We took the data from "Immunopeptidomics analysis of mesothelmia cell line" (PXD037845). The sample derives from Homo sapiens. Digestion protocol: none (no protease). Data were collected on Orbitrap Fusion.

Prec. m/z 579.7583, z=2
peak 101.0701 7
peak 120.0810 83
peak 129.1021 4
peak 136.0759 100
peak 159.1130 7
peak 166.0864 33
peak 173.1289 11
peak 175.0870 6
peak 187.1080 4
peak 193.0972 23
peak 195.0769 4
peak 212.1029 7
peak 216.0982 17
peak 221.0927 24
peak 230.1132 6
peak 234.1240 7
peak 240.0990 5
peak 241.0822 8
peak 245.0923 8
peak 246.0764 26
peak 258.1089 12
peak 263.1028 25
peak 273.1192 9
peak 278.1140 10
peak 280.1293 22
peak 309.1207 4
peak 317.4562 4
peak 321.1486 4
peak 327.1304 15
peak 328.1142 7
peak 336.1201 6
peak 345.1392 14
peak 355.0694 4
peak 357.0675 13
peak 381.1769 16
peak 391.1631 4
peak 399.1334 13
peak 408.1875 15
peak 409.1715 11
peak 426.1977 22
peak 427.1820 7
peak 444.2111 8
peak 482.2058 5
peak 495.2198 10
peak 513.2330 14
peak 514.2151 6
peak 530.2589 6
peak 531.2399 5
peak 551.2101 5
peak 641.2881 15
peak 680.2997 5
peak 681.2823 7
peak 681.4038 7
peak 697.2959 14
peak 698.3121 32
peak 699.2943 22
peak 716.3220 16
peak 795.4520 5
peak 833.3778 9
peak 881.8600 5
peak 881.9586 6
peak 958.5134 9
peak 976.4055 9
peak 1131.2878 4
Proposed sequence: QESVSQGYNF
Estimated confidence: firm
PTMs: none
Molecular formula: C50H71N13O19
Monoisotopic mass: 1157.4989 Da
Precursor mass error: +2.7 ppm
Matched intensity: 71%
Bond coverage: 7 of 9
Taxon: Homo sapiens
Observed mass: 1157.502 Da
Ion assignments: 166.0864 [y1], 280.1293 [y2], 258.1089 [b2], 345.1392 [b3], 444.2111 [b4], 531.2399 [b5], 716.3220 [b7], 263.1028 [y2-NH3], 482.2058 [y4-H2O], 697.2959 [y6-H2O], 240.0990 [b2-H2O], 241.0822 [b2-NH3], 327.1304 [b3-H2O], 328.1142 [b3-NH3], 426.1977 [b4-H2O], 427.1820 [b4-NH3], 513.2330 [b5-H2O], 514.2151 [b5-NH3], 641.2881 [b6-H2O], 698.3121 [b7-H2O], 699.2943 [b7-NH3], 976.4055 [b9-NH3], 101.0701 [a1], 230.1132 [a2], 159.1130 [int. SV-CO], 187.1080 [int. SV], 193.0972 [int. GY-CO], 216.0982 [int. SQ], 221.0927 [int. GY], 273.1192 [int. SQG], 278.1140 [int. YN], 120.0810 [immonium F], 136.0759 [immonium Y]